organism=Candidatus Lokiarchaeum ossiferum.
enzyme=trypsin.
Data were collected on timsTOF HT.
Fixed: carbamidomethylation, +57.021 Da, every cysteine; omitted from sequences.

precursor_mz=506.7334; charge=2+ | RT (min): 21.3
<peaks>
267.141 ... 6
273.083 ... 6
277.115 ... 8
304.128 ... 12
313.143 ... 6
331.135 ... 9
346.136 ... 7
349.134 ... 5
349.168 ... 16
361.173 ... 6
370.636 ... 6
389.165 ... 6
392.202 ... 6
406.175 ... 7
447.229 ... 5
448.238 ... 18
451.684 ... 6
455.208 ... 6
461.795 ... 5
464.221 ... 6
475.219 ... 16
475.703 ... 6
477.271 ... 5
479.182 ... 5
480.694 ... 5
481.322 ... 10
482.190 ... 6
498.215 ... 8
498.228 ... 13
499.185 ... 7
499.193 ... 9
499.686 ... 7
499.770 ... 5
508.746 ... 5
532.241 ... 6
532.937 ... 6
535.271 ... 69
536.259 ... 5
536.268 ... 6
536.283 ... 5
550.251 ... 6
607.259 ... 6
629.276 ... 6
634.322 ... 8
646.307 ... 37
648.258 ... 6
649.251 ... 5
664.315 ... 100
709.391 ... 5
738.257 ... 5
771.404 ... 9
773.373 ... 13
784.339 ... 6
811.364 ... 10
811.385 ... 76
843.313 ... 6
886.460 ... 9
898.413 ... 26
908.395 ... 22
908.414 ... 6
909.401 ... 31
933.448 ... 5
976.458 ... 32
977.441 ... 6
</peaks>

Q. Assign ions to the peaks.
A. 349.168 y3 +SDK; 448.238 y4 +V; 535.271 y5 +S; 664.315 y6 +E; 811.385 y7 +F; 898.413 y8 +S; 646.307 y6-H2O; 331.135 b3-H2O; 498.215 prec-NH3 2+; 277.115 int. FE; 389.165 int. SVSD

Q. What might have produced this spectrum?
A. NSFESVSDK
Match confidence: confident